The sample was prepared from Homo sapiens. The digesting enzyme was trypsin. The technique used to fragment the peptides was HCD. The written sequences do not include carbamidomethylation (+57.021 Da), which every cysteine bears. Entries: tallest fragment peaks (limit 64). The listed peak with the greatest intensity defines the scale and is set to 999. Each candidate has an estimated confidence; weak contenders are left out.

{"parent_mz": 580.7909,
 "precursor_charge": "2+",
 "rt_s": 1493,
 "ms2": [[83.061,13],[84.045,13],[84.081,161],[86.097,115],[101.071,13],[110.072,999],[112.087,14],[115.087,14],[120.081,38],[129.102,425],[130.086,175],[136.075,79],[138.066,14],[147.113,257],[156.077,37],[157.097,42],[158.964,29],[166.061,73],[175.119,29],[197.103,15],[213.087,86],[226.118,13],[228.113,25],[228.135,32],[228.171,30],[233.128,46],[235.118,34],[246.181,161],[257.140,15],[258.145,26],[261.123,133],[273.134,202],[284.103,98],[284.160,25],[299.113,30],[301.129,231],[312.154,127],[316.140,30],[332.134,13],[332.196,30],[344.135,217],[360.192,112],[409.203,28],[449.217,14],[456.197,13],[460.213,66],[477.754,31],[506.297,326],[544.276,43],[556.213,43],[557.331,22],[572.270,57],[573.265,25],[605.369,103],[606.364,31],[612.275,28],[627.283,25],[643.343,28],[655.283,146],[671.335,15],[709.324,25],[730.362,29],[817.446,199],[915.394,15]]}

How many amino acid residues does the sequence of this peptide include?
It has 9 residues.

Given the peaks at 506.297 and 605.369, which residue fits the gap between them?
gap=99.072; residue=valine (V); residue mass=99.068

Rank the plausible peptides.
[Carbamyl]-YHPDVPYVK
Est. probability: 0.99

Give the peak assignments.
y(1)+ at 147.113, y(2)+ at 246.181, y(4)+ at 506.297, y(5)+ at 605.369, y(7)+ at 817.446, y(8)++ at 477.754, b(2)+ at 344.135, b(4)+ at 556.213, b(5)+ at 655.283, b(7)+ at 915.394, y(1)-H2O+ at 129.102, y(1)-NH3+ at 130.086, y(2)-H2O+ at 228.171, a(2)+ at 316.140, internal-PD at 213.087, internal-PY-CO at 233.128, internal-HP at 235.118, internal-PY at 261.123, internal-PDV at 312.154, internal-VPY at 360.192, internal-HPDV at 449.217, internal-PDVPY at 572.270, internal-PDVPYV at 671.335, imm. K-NH3 at 84.081, imm. H at 110.072, imm. Y at 136.075

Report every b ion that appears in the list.
b2, b4, b5 and b7.

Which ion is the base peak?
m/z 110.072 = imm. H; the immonium ion of histidine.